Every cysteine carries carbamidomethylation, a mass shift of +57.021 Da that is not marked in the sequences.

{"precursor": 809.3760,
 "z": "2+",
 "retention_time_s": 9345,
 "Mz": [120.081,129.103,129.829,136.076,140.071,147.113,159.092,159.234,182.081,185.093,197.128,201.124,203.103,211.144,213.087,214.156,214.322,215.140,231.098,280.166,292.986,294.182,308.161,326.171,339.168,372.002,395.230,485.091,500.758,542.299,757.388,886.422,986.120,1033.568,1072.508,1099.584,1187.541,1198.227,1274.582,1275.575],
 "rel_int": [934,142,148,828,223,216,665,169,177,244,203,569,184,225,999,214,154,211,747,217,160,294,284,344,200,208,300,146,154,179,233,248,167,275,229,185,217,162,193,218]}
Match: ETLSDWESQFTFK
Estimated probability: 99%
Alternative assignments: none
PTMs: none | Monoisotopic mass: 1616.7359 Da | Precursor mass error: +1.0 ppm | Explained intensity: 62% | Backbone bonds with an ion: 10 of 12 | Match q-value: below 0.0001 | Protein match: Membrane-associated progesterone receptor component 1 (PGRMC1, O00264) | Organism: Homo sapiens | Observed mass: 1616.737 Da | Residues the ladder does not order: E1-T2, S8-Q9
Assigned peaks: {"immonium F": 120.081, "y1-H2O": 129.103, "y1": 147.113, "immonium W": 159.092, "internal-TL-H2O": 197.128, "internal-LS": 201.124, "a2": 203.103, "b2-H2O": 213.087, "internal-TL": 215.140, "b2": 231.098, "y2": 294.182, "b3-H2O": 326.171, "y3": 395.230, "y4": 542.299, "y6": 757.388, "y7": 886.422, "y8": 1072.508, "y9": 1187.541, "y10": 1274.582, "y10 13C": 1275.575}

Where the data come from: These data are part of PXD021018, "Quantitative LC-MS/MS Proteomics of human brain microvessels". The sample comes from Homo sapiens. Experimental condition: material: brain microvessels; extract: tryptic peptides (FASP). The protease used was trypsin. Peptides were fragmented with HCD and the spectra were recorded on Q Exactive HF.